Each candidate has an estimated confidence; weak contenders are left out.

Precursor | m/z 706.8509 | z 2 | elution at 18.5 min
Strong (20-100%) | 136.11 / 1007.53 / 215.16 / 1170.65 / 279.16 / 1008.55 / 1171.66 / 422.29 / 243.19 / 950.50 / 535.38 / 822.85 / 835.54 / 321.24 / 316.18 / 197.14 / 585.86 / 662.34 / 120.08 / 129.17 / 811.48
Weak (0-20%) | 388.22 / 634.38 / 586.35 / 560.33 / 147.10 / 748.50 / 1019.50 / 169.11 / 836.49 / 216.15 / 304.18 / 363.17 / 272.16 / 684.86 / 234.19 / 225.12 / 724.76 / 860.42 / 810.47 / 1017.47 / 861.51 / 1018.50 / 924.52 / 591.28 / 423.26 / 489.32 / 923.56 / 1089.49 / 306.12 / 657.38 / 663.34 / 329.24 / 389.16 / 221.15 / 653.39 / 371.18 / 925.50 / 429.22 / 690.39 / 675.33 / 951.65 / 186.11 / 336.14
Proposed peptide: ELYGDSNVLTSSK - confident
Precursor error: +2.9 ppm | Neutral mass: 1411.687 Da
Ions assigned:
y1-H2O: 129.17
Y immonium: 136.11
y1: 147.10
a2: 215.16
b2-H2O: 225.12
y2: 234.19
b2: 243.19
y3-NH3: 304.18
y3: 321.24
b3-H2O: 388.22
y4: 422.29
y4 iso1: 423.26
y5: 535.38
b5-H2O: 560.33
y11²⁺: 585.86
y6: 634.38
y7: 748.50
y8: 835.54
y8 iso1: 836.49
b8-H2O: 860.42
y9: 950.50
y9 iso1: 951.65
y10: 1007.53
y10 iso1: 1008.55
y11: 1170.65
y11 iso1: 1171.66

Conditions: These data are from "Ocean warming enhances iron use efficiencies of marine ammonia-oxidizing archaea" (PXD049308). The sample was prepared from Nitrosopumilus maritimus SCM1. The study asks how growth temperature and iron availability interact to shape iron requirements and iron use efficiency in the marine ammonia-oxidizing archaeon Nitrosopumilus maritimus SCM1. Cultures were grown at 23, 27 and 32 °C under low-iron (250 nM) and high-iron (1.25 µM) conditions, and whole-cell proteomes were compared. Conditions of this sample: strain: SCM1; material: whole cells; medium: trace metal clean medium with 1 mM ammonia. Proteins were cut into peptides with trypsin. Instrument | Orbitrap Fusion. Fragments were measured at unit resolution, so match them within 0.5 m/z.